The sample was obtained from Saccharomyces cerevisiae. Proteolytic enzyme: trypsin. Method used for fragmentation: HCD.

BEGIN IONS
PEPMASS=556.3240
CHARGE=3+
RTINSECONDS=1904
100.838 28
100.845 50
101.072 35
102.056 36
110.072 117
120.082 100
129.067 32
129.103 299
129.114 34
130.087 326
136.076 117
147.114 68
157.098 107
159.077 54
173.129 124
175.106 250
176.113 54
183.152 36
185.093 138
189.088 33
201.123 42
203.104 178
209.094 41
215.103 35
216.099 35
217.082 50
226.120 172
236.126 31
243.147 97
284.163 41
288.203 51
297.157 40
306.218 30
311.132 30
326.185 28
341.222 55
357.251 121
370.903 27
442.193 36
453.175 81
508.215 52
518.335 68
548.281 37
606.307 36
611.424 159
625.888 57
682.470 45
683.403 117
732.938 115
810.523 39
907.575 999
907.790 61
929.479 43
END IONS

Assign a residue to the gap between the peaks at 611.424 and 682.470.
With a residue mass of 71.037, alanine (A) matches the gap of 71.046.

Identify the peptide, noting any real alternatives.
{"TTVDTNKPQAPIILR": "99%"}

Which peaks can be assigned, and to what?
101.072: Q immonium | 129.114: R immonium | 173.129: int TV-CO | 175.106: a2+ | 185.093: b2-H2O+ | 189.088: int DT-CO | 201.123: int TV | 203.104: b2+ | 215.103: int VD | 216.099: int TN | 217.082: int DT | 226.120: int PQ | 243.147: int NK | 284.163: b3-H2O+ | 288.203: y2+ | 297.157: int PQA | 306.218: y5++ | 518.335: y9++ | 611.424: y5+ | 625.888: y11++ | 682.470: y6+ | 683.403: y12++ | 732.938: y13++ | 810.523: y7+ | 907.575: y8+